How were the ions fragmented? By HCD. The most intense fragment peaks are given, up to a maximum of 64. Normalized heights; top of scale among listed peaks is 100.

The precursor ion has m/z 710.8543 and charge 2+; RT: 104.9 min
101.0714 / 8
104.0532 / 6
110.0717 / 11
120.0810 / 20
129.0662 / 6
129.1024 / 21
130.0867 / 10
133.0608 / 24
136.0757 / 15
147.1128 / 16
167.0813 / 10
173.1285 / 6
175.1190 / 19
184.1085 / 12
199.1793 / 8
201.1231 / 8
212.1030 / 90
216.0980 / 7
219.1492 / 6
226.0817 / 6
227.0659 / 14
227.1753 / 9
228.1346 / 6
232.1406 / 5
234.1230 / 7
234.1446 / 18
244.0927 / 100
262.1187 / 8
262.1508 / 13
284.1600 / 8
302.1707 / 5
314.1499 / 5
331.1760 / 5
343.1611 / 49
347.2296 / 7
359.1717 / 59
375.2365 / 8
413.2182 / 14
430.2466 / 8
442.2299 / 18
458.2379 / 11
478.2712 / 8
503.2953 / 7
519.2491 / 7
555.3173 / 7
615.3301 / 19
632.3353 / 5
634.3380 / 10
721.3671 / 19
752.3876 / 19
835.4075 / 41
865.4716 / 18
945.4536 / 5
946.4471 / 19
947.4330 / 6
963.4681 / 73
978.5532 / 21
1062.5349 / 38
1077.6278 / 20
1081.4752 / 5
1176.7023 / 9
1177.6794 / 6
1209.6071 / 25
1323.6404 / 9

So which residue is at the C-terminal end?
Arginine, R.

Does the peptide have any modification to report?
No modifications to list.

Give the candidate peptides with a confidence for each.
PNFVQNSMQLSR
Posterior probability: 99%

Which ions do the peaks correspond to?
212.1030 [b2], 963.4681 [y8], 359.1717 [b3], 835.4075 [y7], 1062.5349 [y9], 1209.6071 [y10], 120.0810 [Imm-F], 946.4471 [y8-NH3], 175.1190 [y1], 721.3671 [y6], 262.1508 [y2], 184.1085 [a2], 458.2379 [b4], 634.3380 [y5], 1323.6404 [y11], 201.1231 [internal-LS], 375.2365 [y3], 101.0714 [Imm-Q], 430.2466 [a4], 262.1187 [internal-NF], 234.1230 [internal-NF-CO], 503.2953 [y4], 173.1285 [internal-LS-CO], 104.0532 [Imm-M], 228.1346 [internal-VQ], 945.4536 [y8-H2O], 331.1760 [a3]

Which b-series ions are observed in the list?
b2, b3 and b4.